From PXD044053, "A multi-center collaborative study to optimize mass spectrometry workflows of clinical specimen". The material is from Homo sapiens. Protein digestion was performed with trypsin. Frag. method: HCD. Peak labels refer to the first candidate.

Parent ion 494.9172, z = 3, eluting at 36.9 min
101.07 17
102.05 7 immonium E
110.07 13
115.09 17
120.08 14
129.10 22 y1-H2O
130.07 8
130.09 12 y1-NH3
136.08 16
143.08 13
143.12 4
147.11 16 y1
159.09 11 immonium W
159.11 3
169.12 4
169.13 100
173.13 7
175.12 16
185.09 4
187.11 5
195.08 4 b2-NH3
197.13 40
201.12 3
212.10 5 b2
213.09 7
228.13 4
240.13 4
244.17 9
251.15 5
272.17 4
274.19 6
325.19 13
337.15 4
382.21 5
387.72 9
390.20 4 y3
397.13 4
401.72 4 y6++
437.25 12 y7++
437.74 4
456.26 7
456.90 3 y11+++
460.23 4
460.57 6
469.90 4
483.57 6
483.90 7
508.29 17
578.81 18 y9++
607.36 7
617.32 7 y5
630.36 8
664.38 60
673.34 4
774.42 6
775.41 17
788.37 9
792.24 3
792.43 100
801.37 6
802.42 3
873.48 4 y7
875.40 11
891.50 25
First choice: NPDPWAK(cam)NLNEK
Estimated confidence: weak